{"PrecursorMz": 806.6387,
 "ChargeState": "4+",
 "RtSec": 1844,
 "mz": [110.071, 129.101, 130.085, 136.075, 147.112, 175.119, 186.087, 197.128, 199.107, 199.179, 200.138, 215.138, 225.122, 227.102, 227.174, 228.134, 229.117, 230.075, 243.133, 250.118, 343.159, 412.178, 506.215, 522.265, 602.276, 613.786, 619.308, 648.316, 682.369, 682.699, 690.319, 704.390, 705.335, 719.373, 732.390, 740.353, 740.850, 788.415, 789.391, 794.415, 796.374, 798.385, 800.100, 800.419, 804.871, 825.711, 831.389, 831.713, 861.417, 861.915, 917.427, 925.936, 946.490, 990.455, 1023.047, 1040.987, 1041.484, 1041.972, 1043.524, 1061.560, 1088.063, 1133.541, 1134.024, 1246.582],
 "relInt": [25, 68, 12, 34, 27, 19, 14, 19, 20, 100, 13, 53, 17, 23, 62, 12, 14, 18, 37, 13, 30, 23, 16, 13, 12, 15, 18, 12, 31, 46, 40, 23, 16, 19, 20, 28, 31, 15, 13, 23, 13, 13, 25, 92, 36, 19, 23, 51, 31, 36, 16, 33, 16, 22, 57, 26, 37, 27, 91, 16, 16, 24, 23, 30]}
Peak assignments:
110.071,imm(H)
136.075,imm(Y)
175.119,y1
186.087,internal-GQ
199.107,internal-PE-CO
199.179,a2
215.138,internal-EL-CO
225.122,internal-EL-H2O
227.102,internal-PE
227.174,b2
229.117,internal-ID
230.075,internal-DN
243.133,internal-EL
343.159,internal-IDN
412.178,internal-PEGQ
522.265,y9++
690.319,y6
704.390,a6
732.390,b6
740.353,y13++
740.850,y13++ 13C
796.374,y14-NH3++
800.419,y7-H2O
804.871,y14++
831.389,y22+++
861.417,y15++
861.915,y15++ 13C
917.427,y16-NH3++
925.936,y16++
946.490,y8
990.455,y17++
1040.987,y18++
1041.484,y18++ 13C
1043.524,y9
1133.541,y20++
1246.582,y22++
Possible sequences: {"LIIDNYPEGQTEELEANNHPQKPEMGTR": "90%"}
Theoretical neutral mass: 3222.5252 Da
Mass error: +0.2 ppm
Explained intensity: 64%
Bond coverage: 13 of 27
Observed mass: 3222.526 Da
Residues the ladder does not order: I3-Y6, P7-E8, G9-Q10, A16-H19, Q21-K22, P23-T27

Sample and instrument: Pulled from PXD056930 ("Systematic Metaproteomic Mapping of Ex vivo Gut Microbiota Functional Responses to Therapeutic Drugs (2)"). Ex vivo fecal microbiota cultured with drugs; proteins trypsin-digested; label-free nanoLC-MS/MS on C18 tip column, 1 h gradient, Orbitrap Exploris 480, DDA top-15 HCD. Recorded for this sample: organism: human gut metagenome; material: feces (ex vivo cultured gut microbiota). Proteolytic enzyme: trypsin. Peptides were fragmented with HCD and the spectra were recorded on Orbitrap Exploris 480.